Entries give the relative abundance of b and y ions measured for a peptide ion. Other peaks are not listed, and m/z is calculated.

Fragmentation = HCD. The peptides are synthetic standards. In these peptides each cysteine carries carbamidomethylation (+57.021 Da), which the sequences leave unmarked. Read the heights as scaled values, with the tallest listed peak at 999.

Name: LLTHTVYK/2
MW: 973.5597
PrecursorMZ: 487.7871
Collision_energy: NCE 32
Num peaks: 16
147.113 300 y1
227.175 330 b2
310.176 230 y2
324.179 150 y5^2
328.223 30 b3
374.703 440 y6^2
409.245 100 y3
431.245 350 y7^2
465.282 30 b4
510.292 310 y4
566.330 70 b5
647.351 310 y5
665.398 70 b6
748.399 999 y6
828.461 40 b7
861.483 220 y7

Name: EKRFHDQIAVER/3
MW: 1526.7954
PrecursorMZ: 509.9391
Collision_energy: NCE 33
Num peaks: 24
175.119 260 y1
304.162 80 y2
349.690 260 b5^2
403.230 210 y3
407.204 380 b6^2
414.246 30 b3
415.722 160 y7^2
471.233 420 b7^2
474.267 999 y4
484.251 70 y8^2
527.775 140 b8^2
557.786 10 y9^2
561.314 20 b4
563.294 80 b9^2
587.351 450 y5
612.828 20 b10^2
635.836 80 y10^2
677.349 20 b11^2
698.373 220 b5
699.884 30 y11^2
715.410 230 y6
813.400 80 b6
830.437 140 y7
941.459 30 b7

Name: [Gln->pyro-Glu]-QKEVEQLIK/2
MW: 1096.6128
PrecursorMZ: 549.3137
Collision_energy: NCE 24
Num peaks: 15
147.113 659 y1
240.134 729 b2
260.197 270 y2
369.177 370 b3
373.281 140 y3
429.750 30 y7^2
468.245 539 b4
501.340 350 y4
597.288 220 b5
630.382 999 y5
725.346 80 b6
729.451 529 y6
838.430 240 b7
858.493 779 y7
951.515 470 b8

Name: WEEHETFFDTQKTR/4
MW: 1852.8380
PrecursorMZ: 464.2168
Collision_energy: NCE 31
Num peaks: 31
175.119 220 y1
202.634 30 y3^2
266.664 60 y4^2
276.167 500 y2
291.619 20 b4^2
316.129 30 b2
317.188 889 y5^2
348.182 60 y8^3
356.140 20 b5^2
374.701 270 y6^2
404.262 999 y3
448.235 659 y7^2
470.565 460 y11^3
480.198 20 b7^2
513.579 120 y12^3
521.769 450 y8^2
532.320 500 y4
556.594 390 y13^3
560.583 20 b13^3
572.293 460 y9^2
582.231 30 b4
633.368 440 y5
636.815 280 y10^2
705.344 140 y11^2
711.273 40 b5
748.395 490 y6
812.321 30 b6
895.463 280 y7
959.389 20 b7
1042.532 40 y8
1143.579 20 y9

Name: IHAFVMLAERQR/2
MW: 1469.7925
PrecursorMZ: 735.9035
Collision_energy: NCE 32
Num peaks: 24
175.119 380 y1
251.150 999 b2
303.178 140 y2
322.187 629 b3
350.186 40 b6^2
459.279 250 y3
469.256 200 b4
501.779 50 y8^2
568.324 180 b5
575.313 40 y9^2
588.321 60 y4
610.832 380 y10^2
659.358 120 y5
679.362 889 y11^2
699.365 220 b6
772.442 120 y6
812.449 80 b7
903.483 200 y7
1002.551 190 y8
1012.528 110 b9
1149.620 200 y9
1168.630 90 b10
1220.657 420 y10
1296.688 80 b11

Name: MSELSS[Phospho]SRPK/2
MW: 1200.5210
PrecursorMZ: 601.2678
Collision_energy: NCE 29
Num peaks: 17
147.113 120 y1
219.080 460 b2
244.166 270 y2
348.122 999 b3
400.267 90 y3
427.710 60 y7^2
461.206 210 b4
487.299 250 y4
492.232 100 y8^2
535.748 340 y9^2
548.238 50 b5
654.297 260 y5
741.329 599 y6
854.413 509 y7
958.370 140 b8
983.456 260 y8
1070.488 340 y9

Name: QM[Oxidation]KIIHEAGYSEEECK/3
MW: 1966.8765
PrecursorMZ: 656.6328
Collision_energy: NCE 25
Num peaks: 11
276.101 200 b2
307.143 599 y2
448.737 200 b7^2
484.255 400 b8^2
669.767 400 y11^2
781.303 599 y6
846.898 599 y14^2
944.367 400 y7
1001.388 999 y8
1072.425 599 y9
1201.468 200 y10

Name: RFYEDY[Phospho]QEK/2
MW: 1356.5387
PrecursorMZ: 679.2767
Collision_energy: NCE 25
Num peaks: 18
147.113 410 y1
276.155 240 y2
304.177 240 b2
404.214 20 y3
467.240 140 b3
477.673 90 b6^2
541.703 20 b7^2
596.283 280 b4
606.224 70 b8^2
647.244 769 y4
711.310 999 b5
762.271 130 y5
891.313 60 y6
954.339 240 b6
1054.376 220 y7
1082.398 460 b7
1201.445 100 y8
1211.441 739 b8

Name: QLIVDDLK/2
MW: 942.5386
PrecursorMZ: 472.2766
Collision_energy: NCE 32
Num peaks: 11
147.113 430 y1
242.150 150 b2
260.197 999 y2
295.163 10 y5^2
351.705 40 y6^2
355.234 60 b3
375.224 220 y3
490.251 480 y4
589.319 709 y5
702.403 420 y6
815.487 40 y7

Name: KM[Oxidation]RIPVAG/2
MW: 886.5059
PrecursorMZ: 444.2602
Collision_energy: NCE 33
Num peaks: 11
147.076 636 y2
273.165 318 b4^2
321.691 500 b5^2
343.198 272 y4
371.226 999 b6^2
406.744 227 b7^2
432.239 318 b3
545.323 454 b4
612.383 272 y6
741.444 363 b6
759.418 500 y7

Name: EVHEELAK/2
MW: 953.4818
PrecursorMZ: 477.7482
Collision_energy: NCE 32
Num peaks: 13
147.113 430 y1
218.150 210 y2
229.118 20 b2
331.234 90 y3
363.693 999 y6^2
366.177 140 b3
413.227 180 y7^2
495.220 90 b4
589.319 310 y5
624.262 170 b5
726.378 340 y6
737.346 130 b6
808.384 70 b7

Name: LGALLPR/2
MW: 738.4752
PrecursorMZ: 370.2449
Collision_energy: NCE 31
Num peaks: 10
171.113 230 b2
175.119 90 y1
242.150 150 b3
272.172 160 y2
313.703 30 y6^2
355.234 20 b4
385.256 200 y3
498.340 230 y4
569.377 280 y5
626.398 999 y6

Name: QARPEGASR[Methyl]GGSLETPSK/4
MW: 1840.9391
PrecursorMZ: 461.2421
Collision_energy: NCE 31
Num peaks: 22
147.113 330 y1
166.102 120 y3^2
216.626 20 y4^2
234.145 340 y2
331.198 999 y3
390.199 20 b12^3
432.245 440 y4
484.257 30 b9^2
496.255 80 y15^3
548.288 100 y16^3
561.288 180 y5
566.801 190 y11^2
571.967 450 y17^3
584.794 100 b12^2
602.320 110 y12^2
630.831 340 y13^2
641.337 130 b13^2
695.352 70 y14^2
705.858 140 b14^2
743.878 60 y15^2
756.382 30 b15^2
875.447 20 y9

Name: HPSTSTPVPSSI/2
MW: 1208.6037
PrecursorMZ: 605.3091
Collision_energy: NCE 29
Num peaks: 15
110.071 40 immonium H
132.102 30 y1
219.134 140 y2
235.119 150 b2
306.166 70 y3
322.151 20 b3
354.669 30 b7^2
403.219 999 y4
452.730 20 b9^2
510.231 20 b5
599.340 20 y6
611.278 100 b6
708.331 30 b7
807.400 989 b8
991.484 60 b10